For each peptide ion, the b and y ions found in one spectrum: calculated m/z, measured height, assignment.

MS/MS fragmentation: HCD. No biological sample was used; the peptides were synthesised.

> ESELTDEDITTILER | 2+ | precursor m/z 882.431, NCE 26
<pre>
	(1305.653, 100) <y11>
	(1204.606, 79) <y10>
	(732.425, 58) <y6>
	(960.536, 45) <y8>
	(346.124, 43) <b3>
	(1089.579, 37) <y9>
	(417.246, 36) <y3>
	(845.509, 26) <y7>
	(1418.737, 23) <y12>
	(631.377, 22) <y5>
	(459.209, 13) <b4>
	(304.162, 12) <y2>
	(530.330, 12) <y4>
	(217.082, 11) <b2>
	(175.119, 9) <y1>
	(919.353, 7) <b8>
	(560.256, 7) <b5>
	(675.283, 5) <b6>
	(804.326, 4) <b7>
	(1032.437, 4) <b9>
	(709.872, 4) <y12++>
	(653.330, 4) <y11++>
	(1547.780, 3) <y13>
	(774.394, 2) <y13++>
	(1347.616, 2) <b12>
	(817.910, 1) <y14++>
	(1133.484, 1) <b10>
</pre>

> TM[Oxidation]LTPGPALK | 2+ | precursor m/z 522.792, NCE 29
<pre>
	(582.361, 100) <y6>
	(796.493, 68) <y8>
	(249.090, 59) <b2>
	(683.409, 37) <y7>
	(362.174, 22) <b3>
	(147.113, 13) <y1>
	(463.222, 12) <b4>
	(485.308, 7) <y5>
	(260.197, 6) <y2>
	(428.287, 5) <y4>
	(472.268, 3) <y9++>
	(785.386, 2) <b8>
	(617.296, 1) <b6>
	(898.470, 1) <b9>
	(943.528, 1) <y9>
</pre>

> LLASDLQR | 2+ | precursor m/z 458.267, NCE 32
<pre>
	(689.358, 100) <y6>
	(618.321, 22) <y5>
	(227.175, 19) <b2>
	(802.442, 16) <y7>
	(416.262, 14) <y3>
	(175.119, 6) <y1>
	(531.289, 5) <y4>
	(303.178, 2) <y2>
	(298.213, 1) <b3>
	(500.271, 1) <b5>
	(309.664, 1) <y5++>
	(345.182, 1) <y6++>
	(385.245, 1) <b4>
	(401.725, 1) <y7++>
</pre>

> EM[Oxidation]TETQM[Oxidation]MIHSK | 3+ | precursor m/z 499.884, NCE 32
<pre>
	(371.204, 100) <y3>
	(234.145, 94) <y2>
	(762.364, 71) <y6>
	(147.113, 65) <y1>
	(496.239, 60) <y8++>
	(615.328, 59) <y5>
	(484.288, 54) <y4>
	(611.284, 25) <y10++>
	(991.470, 25) <y8>
	(277.085, 20) <b2>
	(445.715, 19) <y7++>
	(381.685, 17) <y6++>
	(560.760, 11) <y9++>
	(890.422, 9) <y7>
	(507.176, 6) <b4>
</pre>